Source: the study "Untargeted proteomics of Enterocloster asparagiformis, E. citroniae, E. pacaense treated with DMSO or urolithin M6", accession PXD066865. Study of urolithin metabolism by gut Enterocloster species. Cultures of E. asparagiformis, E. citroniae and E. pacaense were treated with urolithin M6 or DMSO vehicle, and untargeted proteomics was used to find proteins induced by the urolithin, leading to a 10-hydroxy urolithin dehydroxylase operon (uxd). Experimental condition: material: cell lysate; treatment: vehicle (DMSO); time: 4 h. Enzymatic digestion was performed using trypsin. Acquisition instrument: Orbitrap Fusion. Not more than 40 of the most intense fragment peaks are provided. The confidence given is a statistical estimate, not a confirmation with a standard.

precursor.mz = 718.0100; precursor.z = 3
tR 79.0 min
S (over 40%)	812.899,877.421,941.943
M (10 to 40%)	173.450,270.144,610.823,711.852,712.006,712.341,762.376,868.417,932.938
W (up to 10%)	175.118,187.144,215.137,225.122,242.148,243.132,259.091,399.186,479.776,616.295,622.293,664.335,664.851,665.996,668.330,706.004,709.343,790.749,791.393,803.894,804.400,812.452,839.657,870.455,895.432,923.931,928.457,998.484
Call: [+27.9949]-QIEETTSDFDREKLQER
Certainty: probable, 90%
Other possibilities: none in contention
Mods: formylation on the N-terminus
Calculated mass: 2151.0080 Da
Mass error: +0.1 ppm
Share of listed intensity explained: 85%
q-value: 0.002
Measured neutral mass: 2151.008 Da
Order taken from the database: F9-D10, R11-E16
What each peak is:
175.118: y1
215.137: internal-IE-CO
225.122: internal-IE-H2O
242.148: a2
243.132: internal-IE
259.091: internal-EE
270.144: b2
399.186: b3
479.776: y7^2
610.823: y9^2
665.996: y16^3
668.330: y10^2
711.852: y11^2
712.006: parent-H2O^3
712.341: parent-H2O^3 M+1
762.376: y12^2
803.894: y13-H2O^2
804.400: y13-H2O^2 M+1
812.899: y13^2
868.417: y14-H2O^2
877.421: y14^2
932.938: y15-H2O^2
941.943: y15^2
998.484: y16^2